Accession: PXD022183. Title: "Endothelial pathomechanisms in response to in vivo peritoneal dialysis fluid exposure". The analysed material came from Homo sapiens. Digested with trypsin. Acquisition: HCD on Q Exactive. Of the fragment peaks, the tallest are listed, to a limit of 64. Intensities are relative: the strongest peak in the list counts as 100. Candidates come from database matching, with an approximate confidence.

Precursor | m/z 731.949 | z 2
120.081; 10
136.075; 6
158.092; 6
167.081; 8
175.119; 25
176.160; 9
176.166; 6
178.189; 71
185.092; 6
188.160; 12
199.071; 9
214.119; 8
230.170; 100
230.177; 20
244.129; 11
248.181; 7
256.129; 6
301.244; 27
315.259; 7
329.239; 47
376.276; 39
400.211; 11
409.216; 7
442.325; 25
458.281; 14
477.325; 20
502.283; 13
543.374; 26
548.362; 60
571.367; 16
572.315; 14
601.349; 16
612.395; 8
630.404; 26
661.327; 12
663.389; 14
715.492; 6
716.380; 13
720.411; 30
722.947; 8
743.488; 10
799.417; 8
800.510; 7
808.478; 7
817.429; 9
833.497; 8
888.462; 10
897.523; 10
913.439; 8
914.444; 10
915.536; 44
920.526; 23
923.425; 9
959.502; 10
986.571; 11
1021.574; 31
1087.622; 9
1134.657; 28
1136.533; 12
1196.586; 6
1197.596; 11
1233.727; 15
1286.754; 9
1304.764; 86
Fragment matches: {"230.170": "cleaved tag", "301.244": "a1", "329.239": "b1", "376.276": "y1", "442.325": "b2", "477.325": "y2", "502.283": "y8-H2O^2", "543.374": "b3", "548.362": "y3", "612.395": "b4-H2O", "630.404": "b4", "663.389": "y4", "715.492": "a5", "720.411": "y5", "722.947": "p-H2O^2", "743.488": "b5", "800.510": "b6", "833.497": "y6", "897.523": "b7-H2O", "915.536": "b7", "920.526": "y7", "986.571": "b8", "1021.574": "y8", "1087.622": "b9", "1134.657": "y9"}
Match: [TMT6plex]-VLTSLGDATK[TMT6plex] 99%
Modified residues: a TMT 6/10/11-plex tag on the N-terminus and a TMT 6/10/11-plex tag on K10; Elemental formula: C59[13C]8H117N13[15N]2O20; Monoisotopic mass: 1461.8808 Da; Intensity explained: 54%; Cleavages seen: 9 of 9